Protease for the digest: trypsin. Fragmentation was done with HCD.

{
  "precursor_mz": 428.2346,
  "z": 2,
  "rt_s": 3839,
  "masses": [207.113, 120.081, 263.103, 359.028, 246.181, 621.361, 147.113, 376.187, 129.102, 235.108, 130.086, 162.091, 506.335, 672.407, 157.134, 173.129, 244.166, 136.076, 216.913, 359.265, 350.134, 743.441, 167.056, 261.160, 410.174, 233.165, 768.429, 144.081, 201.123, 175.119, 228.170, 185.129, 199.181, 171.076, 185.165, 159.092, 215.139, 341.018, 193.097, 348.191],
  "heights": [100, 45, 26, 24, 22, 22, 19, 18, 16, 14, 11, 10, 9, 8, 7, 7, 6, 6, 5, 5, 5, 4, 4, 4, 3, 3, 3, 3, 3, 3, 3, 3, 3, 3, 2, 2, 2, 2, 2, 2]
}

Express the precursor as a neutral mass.
854.455 Da, i.e. (m/z − 1.00728) × 2.

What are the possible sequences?
SFDFVIK, 90% / SFDFIVK, 10%
These differ by one swap of neighbours.

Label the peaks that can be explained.
120.081 immonium F, 129.102 y1-18, 130.086 y1-17, 147.113 y1, 207.113 a2, 235.108 b2, 263.103 int. FD, 350.134 b3, 359.265 y3, 410.174 int. FDF, 506.335 y4, 621.361 y5, 768.429 y6

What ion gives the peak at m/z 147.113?
At m/z 147.113 the ion is y1, which denotes the last residue (K), charge 1+.

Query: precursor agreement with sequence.
The calculated m/z comes out at 428.2342, for an error of +1.0 ppm.